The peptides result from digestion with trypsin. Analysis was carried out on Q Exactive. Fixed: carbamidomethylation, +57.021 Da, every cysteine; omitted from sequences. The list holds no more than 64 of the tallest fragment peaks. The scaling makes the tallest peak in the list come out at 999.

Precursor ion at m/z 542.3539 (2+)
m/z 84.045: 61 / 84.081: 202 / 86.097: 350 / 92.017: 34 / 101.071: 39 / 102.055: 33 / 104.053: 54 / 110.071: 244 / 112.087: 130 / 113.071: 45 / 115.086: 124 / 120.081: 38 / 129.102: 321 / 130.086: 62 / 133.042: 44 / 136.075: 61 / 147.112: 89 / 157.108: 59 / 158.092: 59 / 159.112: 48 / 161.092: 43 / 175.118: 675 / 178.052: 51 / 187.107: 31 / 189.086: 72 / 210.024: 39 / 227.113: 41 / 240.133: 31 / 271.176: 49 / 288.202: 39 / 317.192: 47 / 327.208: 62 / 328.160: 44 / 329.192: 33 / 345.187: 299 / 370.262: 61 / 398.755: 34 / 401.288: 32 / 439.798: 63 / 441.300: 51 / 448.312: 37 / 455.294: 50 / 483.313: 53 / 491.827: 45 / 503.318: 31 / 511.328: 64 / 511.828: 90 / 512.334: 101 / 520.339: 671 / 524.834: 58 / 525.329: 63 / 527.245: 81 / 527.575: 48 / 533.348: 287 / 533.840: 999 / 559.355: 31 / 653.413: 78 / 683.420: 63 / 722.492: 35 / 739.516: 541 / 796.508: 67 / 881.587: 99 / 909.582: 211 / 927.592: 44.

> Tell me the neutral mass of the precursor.
1082.693 Da [(m/z − 1.00728) × 2].

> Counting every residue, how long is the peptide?
9 residues.

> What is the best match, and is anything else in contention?
TSRPLKILR - 99%

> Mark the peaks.
precursor-NH3++ at 533.840, y1 at 175.118, y6 at 739.516, immonium L/I at 86.097, b3 at 345.187, precursor-H2O++ at 533.348, b8 at 909.582, immonium K-NH3 at 84.081, immonium R-NH3 at 112.087, a8 at 881.587, b2 at 189.086, b7 at 796.508, y7-NH3++ at 439.798, b6 at 683.420, y6++ at 370.262, y1-H2O at 157.108, y1-NH3 at 158.092, y8-NH3++ at 483.313, b8++ at 455.294, y2-NH3 at 271.176, a3 at 317.192, y8++ at 491.827, b3-NH3 at 328.160, a2 at 161.092, y2 at 288.202, y7++ at 448.312, y6-NH3 at 722.492, b7++ at 398.755, y3 at 401.288

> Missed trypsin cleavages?
The enzyme failed to cut after K6, giving a count of 1.

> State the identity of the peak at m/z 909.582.
Peak m/z 909.582 -> b8: the first 8 residues (TSRPLKIL), charge 1+.

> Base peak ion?
It is precursor-NH3++ at m/z 533.840: the whole peptide after loss of ammonia.